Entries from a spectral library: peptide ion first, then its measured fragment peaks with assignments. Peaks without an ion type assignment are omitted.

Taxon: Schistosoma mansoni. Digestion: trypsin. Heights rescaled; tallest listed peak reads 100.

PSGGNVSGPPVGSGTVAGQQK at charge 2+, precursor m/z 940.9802
257.159: 6 (y2-H2O), 275.172: 8 (y2), 396.152: 45 (b5-NH3), 403.233: 8 (y3), 413.178: 30 (b5), 460.253: 35 (y4), 484.251: 38 (a6), 512.247: 29 (b6)
531.289: 47 (y5), 656.300: 10 (b8), 788.422: 9 (y8), 932.476: 50 (y10), 1128.598: 29 (y12), 1225.652: 100 (y13), 1282.671: 73 (y14), 1352.691: 15 (y15-NH3)
1369.709: 70 (y15)
Reliability: very strong, 99%

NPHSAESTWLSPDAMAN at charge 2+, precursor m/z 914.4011
133.061: 34 (y1), 159.092: 21 (immonium W), 187.071: 16 (y2-NH3), 204.098: 27 (y2), 284.124: 100 (int PDA), 300.118: 30 (int SPD), 331.151: 21 (b3-H2O), 335.138: 8 (y3)
349.161: 5 (b3), 371.156: 26 (int SPDA), 415.164: 27 (int PDAM), 425.178: 10 (int HSAE), 486.203: 23 (int PDAMA), 601.232: 5 (y6-NH3), 618.255: 51 (y6), 636.275: 6 (b6)
705.291: 21 (y7), 806.344: 26 (b8-H2O), 992.420: 15 (b9-H2O), 1010.429: 30 (b9), 1106.490: 7 (b10-NH3), 1123.520: 36 (b10), 1192.534: 32 (y11), 1210.540: 40 (b11)
Reliability: very strong, 99%